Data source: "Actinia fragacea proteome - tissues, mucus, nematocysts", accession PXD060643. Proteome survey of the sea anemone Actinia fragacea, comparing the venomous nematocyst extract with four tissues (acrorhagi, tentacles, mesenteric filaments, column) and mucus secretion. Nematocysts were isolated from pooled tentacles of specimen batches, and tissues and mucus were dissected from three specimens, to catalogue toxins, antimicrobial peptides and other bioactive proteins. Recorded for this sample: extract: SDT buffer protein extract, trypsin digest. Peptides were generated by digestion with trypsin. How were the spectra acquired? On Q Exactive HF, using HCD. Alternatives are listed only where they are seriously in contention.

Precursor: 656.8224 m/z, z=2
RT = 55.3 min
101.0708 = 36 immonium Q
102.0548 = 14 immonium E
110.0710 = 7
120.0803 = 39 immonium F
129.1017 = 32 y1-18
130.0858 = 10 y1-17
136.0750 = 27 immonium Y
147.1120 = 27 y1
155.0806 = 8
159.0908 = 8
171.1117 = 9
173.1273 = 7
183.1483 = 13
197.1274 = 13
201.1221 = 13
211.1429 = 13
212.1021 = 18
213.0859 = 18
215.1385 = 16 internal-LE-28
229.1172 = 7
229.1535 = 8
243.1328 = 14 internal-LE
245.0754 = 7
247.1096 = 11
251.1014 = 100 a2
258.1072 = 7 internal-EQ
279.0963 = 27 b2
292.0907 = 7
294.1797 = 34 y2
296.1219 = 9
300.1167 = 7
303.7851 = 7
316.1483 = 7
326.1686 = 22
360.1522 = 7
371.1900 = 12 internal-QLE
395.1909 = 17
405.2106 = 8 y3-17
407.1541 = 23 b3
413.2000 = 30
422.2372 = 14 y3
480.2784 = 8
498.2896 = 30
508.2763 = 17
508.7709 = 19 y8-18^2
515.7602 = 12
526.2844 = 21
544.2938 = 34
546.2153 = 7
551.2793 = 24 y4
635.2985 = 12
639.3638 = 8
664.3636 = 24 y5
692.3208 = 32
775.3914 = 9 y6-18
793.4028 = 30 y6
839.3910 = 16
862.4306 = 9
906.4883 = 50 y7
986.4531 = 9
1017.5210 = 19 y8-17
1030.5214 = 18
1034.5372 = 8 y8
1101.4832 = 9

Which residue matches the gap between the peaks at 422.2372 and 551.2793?
The distance between the peaks is 129.0421, which fits the residue mass of glutamate (E), 129.0426.

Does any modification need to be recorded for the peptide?
None to report.

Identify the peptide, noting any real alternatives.
#1 DYQLEIEQFK (0.99)

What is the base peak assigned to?
At m/z 251.1014 the ion is a2, which denotes the first 2 residues (DY), charge 1+, minus CO.

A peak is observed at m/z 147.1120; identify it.
The ion y1 gives the peak at m/z 147.1120; it corresponds to the last residue (K), charge 1+.

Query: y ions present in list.
y1, y2, y3, y4, y5, y6, y7 and y8.

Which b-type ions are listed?
b2 and b3.